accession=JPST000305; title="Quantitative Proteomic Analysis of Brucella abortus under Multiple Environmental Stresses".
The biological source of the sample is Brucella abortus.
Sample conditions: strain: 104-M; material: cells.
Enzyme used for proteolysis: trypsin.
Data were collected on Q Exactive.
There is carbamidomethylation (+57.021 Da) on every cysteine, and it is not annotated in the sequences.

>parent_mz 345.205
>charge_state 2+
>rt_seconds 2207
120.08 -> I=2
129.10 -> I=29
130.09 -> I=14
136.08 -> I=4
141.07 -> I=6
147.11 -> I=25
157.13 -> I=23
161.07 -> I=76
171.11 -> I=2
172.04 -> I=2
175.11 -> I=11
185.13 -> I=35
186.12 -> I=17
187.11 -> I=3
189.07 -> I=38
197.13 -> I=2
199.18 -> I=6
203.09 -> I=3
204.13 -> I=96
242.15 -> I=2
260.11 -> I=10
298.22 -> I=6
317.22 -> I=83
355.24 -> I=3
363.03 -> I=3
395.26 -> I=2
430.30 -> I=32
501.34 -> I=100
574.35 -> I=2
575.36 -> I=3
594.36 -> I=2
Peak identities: 501.34 (y(5)), 204.13 (y(2)), 317.22 (y(3)), 161.07 (a(2)), 189.07 (b(2)), 185.13 (internal-AL), 430.30 (y(4)), 129.10 (y(1)-18), 147.11 (y(1)), 157.13 (internal-AL-28), 186.12 (y(2)-18), 130.09 (y(1)-17), 260.11 (b(3)), 298.22 (internal-ALL), 187.11 (y(2)-17), 355.24 (internal-ALLG), 203.09 (internal-MA), 171.11 (internal-LG)
Peptide call: GMALLGK, 0.99
Mods: none; Molecular formula: C30H56N8O8S; Intensity explained: 93%; Backbone bonds with an ion: 5 of 6; Protein's organism: Brucella abortus; Residues the ladder does not order: G1-M2